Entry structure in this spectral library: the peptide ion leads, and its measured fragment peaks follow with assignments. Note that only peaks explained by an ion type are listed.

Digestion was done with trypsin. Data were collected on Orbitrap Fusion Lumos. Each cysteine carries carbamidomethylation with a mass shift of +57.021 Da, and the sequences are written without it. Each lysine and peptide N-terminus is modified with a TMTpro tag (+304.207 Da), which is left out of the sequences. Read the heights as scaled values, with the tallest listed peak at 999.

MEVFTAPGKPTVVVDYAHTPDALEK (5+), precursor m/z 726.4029
110.071: 108 imm(H) | 120.080: 358 imm(F)
239.113: 63 int HT | 281.679: 79 y2-H2O(2+)
305.214: 252 cleaved tag | 436.254: 124 b1
451.319: 630 y1 | 565.296: 608 b2
580.361: 384 y2 | 587.382: 466 int PGK
598.829: 79 y8-H2O(2+) | 607.836: 76 y8(2+)
636.370: 68 a3 | 658.420: 66 int APGK
664.364: 999 b3 | 693.445: 83 y3
764.483: 183 y4 | 785.446: 215 b9(2+)
811.432: 303 b4 | 882.497: 226 y19(3+)
894.468: 246 b5-H2O | 912.479: 140 b5
965.502: 90 b6-H2O | 976.560: 673 y6
1030.053: 119 y16(2+) | 1077.611: 128 y7
Probability: 99%